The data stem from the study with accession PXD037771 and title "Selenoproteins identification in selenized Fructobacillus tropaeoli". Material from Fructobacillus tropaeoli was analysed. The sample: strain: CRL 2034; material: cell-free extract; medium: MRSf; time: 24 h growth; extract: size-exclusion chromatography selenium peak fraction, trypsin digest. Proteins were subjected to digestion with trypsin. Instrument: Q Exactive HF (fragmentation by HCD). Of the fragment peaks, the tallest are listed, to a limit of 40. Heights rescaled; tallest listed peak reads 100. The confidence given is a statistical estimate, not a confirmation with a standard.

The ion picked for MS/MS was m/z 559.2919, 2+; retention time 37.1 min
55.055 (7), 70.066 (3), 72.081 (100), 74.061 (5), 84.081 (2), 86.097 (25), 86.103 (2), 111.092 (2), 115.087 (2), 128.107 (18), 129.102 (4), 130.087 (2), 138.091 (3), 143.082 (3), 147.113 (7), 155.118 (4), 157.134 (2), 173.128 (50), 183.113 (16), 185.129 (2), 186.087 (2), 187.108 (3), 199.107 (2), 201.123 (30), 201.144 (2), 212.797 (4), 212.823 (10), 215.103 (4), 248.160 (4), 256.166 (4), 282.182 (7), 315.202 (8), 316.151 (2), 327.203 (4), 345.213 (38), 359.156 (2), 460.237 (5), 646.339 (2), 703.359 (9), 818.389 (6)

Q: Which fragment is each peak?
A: 70.07: imm P, 72.08: imm V, 74.06: imm T, 84.08: imm K-17, 129.10: y1-18, 130.09: y1-17, 147.11: y1, 173.13: a2, 183.11: b2-18, 187.11: internal SV, 199.11: internal PT, 201.12: b2, 215.10: internal VD, 248.16: y2, 282.18: b3-18, 316.15: internal TVD, 327.20: y3-18, 345.21: y3, 359.16: internal VDGS, 460.24: y4, 646.34: y6, 703.36: y7, 818.39: y8

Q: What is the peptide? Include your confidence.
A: VTVDGSVDPTK (confidence 0.99)

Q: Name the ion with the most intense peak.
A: m/z 72.081 corresponds to imm V, i.e. the immonium ion of valine.

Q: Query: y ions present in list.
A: y1, y2, y3, y4, y6, y7 and y8.

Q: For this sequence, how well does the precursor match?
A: From the calculated m/z, 559.2904, an error of +2.7 ppm follows.

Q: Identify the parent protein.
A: Contains 28 RHS repeats (RhsA) (R53137_KAKDMLNK_00832, A0ABM9MUM6), residues 1565 to 1575.